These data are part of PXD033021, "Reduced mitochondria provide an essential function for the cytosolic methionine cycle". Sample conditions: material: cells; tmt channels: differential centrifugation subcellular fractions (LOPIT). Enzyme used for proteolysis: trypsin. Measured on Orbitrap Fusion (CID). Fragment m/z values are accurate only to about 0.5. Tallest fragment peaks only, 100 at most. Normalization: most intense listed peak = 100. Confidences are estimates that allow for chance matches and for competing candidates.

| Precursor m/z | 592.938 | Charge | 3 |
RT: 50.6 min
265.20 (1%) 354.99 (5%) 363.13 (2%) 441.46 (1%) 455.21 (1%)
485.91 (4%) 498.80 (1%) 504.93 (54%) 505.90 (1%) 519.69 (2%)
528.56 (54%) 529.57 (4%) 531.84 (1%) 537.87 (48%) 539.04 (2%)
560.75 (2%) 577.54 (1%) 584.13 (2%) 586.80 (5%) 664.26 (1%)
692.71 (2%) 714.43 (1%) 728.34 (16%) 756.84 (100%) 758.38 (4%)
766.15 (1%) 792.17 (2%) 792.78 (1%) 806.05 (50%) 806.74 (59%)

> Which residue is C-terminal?
Residue: phenylalanine (F).

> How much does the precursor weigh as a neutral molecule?
The expression (m/z − 1.00728) × 3 evaluates to 1775.792 Da.

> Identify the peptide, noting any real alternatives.
  (+229.16)-REC(+57.02)PHEEC(+57.02)GAGVF (prob. 0.99)

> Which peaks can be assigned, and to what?
b11+++ = 504.93 | b6++ = 519.69 | b12+++ = 537.87 | b9++ = 692.71 | b10++ = 728.34 | b11++ = 756.84 | b12++ = 806.74

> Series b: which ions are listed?
b6, b9, b10, b11 and b12.

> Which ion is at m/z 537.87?
The ion observed at m/z 537.87 is b12+++. It represents the first 12 residues (RECPHEECGAGV), charge 3+.

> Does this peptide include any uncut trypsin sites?
Number missed: 1, directly after R1.